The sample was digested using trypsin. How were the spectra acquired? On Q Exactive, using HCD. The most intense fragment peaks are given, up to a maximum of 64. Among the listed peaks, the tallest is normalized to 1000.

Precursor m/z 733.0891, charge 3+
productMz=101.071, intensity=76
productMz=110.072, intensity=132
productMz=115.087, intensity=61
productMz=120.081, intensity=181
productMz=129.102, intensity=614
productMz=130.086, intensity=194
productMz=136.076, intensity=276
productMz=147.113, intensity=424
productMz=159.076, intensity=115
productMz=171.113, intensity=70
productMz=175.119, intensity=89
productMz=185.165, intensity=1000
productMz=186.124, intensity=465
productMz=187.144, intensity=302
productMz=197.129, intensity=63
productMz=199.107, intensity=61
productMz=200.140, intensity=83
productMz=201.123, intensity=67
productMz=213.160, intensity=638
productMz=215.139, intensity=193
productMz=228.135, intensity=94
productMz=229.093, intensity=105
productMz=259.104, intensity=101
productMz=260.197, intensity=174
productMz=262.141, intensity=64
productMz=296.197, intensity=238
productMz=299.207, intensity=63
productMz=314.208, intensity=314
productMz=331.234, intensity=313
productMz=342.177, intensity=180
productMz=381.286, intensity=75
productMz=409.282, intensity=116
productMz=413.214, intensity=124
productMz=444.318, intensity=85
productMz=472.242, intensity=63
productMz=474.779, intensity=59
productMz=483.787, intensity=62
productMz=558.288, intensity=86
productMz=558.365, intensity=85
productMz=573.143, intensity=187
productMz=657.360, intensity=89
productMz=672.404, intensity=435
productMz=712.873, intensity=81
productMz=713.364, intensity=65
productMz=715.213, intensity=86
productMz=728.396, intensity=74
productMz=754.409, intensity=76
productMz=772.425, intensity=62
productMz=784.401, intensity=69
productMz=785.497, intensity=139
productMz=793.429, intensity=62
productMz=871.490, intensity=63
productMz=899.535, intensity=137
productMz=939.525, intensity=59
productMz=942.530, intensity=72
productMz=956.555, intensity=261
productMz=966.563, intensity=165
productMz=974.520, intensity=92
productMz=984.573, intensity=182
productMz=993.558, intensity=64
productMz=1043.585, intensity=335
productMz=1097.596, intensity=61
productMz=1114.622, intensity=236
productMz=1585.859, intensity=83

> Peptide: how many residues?
22 residues long.

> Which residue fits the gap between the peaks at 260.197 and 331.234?
They sit 71.037 apart, and that matches alanine (A) (residue mass 71.037).

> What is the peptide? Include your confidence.
VLTIGKPTSSVASGNINNIAIK
Estimated confidence: 99%

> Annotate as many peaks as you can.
{"129.102": "y1-H2O", "130.086": "y1-NH3", "147.113": "y1", "159.076": "internal AS", "171.113": "internal IG", "185.165": "a2", "186.124": "internal GK", "187.144": "internal LT-CO", "197.129": "internal LT-H2O", "199.107": "internal PT", "200.140": "internal NI-CO", "213.160": "b2", "215.139": "internal LT", "228.135": "internal NI", "229.093": "internal NN", "259.104": "internal SGN", "260.197": "y2", "296.197": "b3-H2O", "299.207": "internal IGK", "314.208": "b3", "331.234": "y3", "342.177": "internal NIN", "409.282": "b4-H2O", "413.214": "internal NNIA", "444.318": "y4", "472.242": "internal PTSSV", "483.787": "b10-H2O++", "558.365": "y5", "672.404": "y6", "793.429": "y16++", "899.535": "y8", "939.525": "y9-NH3", "942.530": "y19++", "956.555": "y9", "966.563": "b10-H2O", "984.573": "b10", "1043.585": "y10", "1097.596": "y11-NH3", "1114.622": "y11", "1585.859": "y16"}

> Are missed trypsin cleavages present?
Zero.

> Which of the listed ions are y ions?
y1, y2, y3, y4, y5, y6, y8, y9, y10, y11, y16 and y19.

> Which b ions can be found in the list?
b2, b3 and b10.